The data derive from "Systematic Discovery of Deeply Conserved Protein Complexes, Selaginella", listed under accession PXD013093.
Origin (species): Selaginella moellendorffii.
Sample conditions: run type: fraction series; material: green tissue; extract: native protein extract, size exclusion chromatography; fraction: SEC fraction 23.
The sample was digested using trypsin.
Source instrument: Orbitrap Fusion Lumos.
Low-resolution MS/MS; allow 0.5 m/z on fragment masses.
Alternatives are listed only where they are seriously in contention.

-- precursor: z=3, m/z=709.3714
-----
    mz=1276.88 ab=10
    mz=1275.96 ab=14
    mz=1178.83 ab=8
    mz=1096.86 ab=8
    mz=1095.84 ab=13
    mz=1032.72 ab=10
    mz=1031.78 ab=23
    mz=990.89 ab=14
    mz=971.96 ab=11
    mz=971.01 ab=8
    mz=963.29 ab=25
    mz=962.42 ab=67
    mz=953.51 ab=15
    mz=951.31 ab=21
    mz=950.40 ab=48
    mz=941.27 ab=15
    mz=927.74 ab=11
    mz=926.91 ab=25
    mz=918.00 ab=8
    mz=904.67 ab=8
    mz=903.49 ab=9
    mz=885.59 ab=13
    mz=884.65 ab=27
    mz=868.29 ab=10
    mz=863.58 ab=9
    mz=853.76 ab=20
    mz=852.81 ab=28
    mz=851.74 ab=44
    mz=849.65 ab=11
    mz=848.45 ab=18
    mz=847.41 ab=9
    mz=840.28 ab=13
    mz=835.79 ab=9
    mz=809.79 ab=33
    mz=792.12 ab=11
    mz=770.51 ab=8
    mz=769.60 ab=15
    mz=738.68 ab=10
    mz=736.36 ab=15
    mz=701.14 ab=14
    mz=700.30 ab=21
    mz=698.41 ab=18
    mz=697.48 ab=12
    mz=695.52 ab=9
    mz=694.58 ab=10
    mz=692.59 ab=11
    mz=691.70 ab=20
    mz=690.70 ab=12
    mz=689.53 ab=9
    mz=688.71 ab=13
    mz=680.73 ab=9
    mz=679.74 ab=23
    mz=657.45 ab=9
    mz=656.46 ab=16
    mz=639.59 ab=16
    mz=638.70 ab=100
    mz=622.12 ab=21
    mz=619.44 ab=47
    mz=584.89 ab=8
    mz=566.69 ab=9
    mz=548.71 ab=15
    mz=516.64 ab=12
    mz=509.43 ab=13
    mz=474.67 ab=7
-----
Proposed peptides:
1) KVPAGLGDLPFFDLM[Oxidation]SFAGK (prob. 99%)
PTMs: oxidation on M15
Formula: C100H152N22O27S
Monoisotopic mass: 2125.0918 Da
Error: +0.3 ppm
Explained intensity: 55%
Bond coverage: 11 of 19
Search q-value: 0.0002
Residues whose order the peaks leave open: K1-V2, P3-D8, S16-F17, G19-K20
Ion assignments:
* 509.43 = y5
* 516.64 = y9²⁺
* 548.71 = b11²⁺
* 622.12 = b12²⁺
* 638.70 = y11²⁺
* 656.46 = y6
* 657.45 = y6+i
* 679.74 = b13²⁺
* 736.36 = b14²⁺
* 738.68 = b8
* 769.60 = y7
* 770.51 = y7+i
* 809.79 = b15²⁺
* 851.74 = b9
* 852.81 = b9+i
* 884.65 = y8
* 885.59 = y8+i
* 926.91 = b17²⁺
* 950.40 = y18²⁺
* 962.42 = b18²⁺
* 990.89 = b19²⁺ or y19-H2O²⁺
* 1031.78 = y9
* 1032.72 = y9+i
* 1095.84 = b11
* 1096.86 = b11+i
* 1178.83 = y10